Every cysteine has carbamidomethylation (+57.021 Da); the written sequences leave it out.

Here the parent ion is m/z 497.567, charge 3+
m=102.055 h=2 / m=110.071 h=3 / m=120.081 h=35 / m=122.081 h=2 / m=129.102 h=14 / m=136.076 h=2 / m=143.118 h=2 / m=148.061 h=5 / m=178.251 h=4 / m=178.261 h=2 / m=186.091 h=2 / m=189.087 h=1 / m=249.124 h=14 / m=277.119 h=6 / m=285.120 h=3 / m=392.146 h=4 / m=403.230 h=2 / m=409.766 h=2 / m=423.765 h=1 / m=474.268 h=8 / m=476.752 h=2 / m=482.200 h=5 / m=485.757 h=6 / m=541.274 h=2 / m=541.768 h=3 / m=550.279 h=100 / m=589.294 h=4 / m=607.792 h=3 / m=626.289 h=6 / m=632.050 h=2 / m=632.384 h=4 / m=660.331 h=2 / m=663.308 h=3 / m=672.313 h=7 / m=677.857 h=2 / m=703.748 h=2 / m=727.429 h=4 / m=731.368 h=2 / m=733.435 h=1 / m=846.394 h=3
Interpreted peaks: y1 +E 148.061, y3 +VR 403.230, y4 +A 474.268, y5 +D 589.294, y6 +A 660.331, y7 +A 731.368, y8 +D 846.394, y10 2+ +PR 550.279, y11 2+ +D 607.792, b2 +FE 277.119, b3 +D 392.146, y10-H2O 2+ 541.274, y10-NH3 2+ 541.768, a2 249.124, int(PRDAAD) 626.289, Imm-E 102.055, Imm-F 120.081
Peptide matches: {"FEDPRDAADAVRE": "confident"}
Formula: C62H95N19O24; Calculated mass: 1489.6797 Da; Matched intensity: 72%; Bonds covered: 9 of 12; Protein match: Serine/arginine-rich splicing factor 3 (SRSF3, P84103); Protein positions: 53-65; Protein's organism: Homo sapiens; Neutral mass: 1489.679 Da; Order not fixed by the main ion series: F1-E2, P4-R5, V11-R12

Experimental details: This sample is of Homo sapiens origin. HA/SBP-tagged ACAD10 affinity-purified from HepG2 lysate with anti-HA or streptavidin beads; S-Trap digestion with trypsin/LysC; nano-LC reversed-phase C18 gradient; Orbitrap Fusion Lumos DDA with HCD, Orbitrap MS1/MS2; Proteome Discoverer Sequest search. Sample conditions: material: cell lysate affinity pull-down; extract: anti-HA pull-down. Fragmentation: HCD; instrument: Orbitrap Fusion Lumos.